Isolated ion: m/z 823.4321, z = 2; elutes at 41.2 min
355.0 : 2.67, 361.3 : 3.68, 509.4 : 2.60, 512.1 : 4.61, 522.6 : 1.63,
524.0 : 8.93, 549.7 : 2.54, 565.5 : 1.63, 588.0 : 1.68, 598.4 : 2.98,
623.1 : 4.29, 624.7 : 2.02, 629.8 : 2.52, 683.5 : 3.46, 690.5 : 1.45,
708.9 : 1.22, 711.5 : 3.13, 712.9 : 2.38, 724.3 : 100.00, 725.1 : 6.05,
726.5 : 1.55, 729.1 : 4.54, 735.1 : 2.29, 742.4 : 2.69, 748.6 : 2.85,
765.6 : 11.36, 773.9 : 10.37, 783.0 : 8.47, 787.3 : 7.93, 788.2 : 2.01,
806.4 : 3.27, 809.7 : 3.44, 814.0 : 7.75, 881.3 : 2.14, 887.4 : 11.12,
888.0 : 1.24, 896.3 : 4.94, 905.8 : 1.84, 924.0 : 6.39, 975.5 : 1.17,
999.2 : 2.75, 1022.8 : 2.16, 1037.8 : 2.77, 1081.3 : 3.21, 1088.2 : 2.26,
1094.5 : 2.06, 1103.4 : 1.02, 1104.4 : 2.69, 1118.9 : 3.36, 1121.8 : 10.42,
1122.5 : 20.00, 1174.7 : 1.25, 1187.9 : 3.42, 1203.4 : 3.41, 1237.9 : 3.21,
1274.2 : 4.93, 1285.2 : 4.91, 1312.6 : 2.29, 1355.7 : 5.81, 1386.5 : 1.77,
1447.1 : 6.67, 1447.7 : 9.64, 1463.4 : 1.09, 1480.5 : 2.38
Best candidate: VVPLEDEVAAVYADR
Confidence in the match: very high
Mods: none | Chemical formula: C73H116N18O25 | Matched intensity: 44% | Backbone bonds with an ion: 5 of 14 | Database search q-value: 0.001 | Taxon: Trichococcus patagoniensis | Order not shown by the fragments: P3-V8, Y12-R15
Fragment assignments: 524.0 y4, 623.1 y5, 1447.7 y13, 724.3 y13++, 773.9 y14++, 881.3 b8, 1122.5 b11, 1104.4 b11-H2O, 1094.5 a11

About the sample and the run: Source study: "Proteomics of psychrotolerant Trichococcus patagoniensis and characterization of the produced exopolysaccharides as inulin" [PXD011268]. The sample analysed here came from Trichococcus patagoniensis. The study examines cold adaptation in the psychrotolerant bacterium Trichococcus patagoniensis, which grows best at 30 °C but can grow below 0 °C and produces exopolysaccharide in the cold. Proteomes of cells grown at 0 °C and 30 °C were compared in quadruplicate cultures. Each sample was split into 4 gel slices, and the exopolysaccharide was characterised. Recorded for this sample: strain: DSM 18806T; material: cells; treatment: growth at 0 °C; extract: French press lysate, in-gel tryptic digest; fraction: gel slice c. The protease used was trypsin. Acquisition: CID on LTQ Orbitrap. Expect fragment mass errors of up to 0.5 m/z.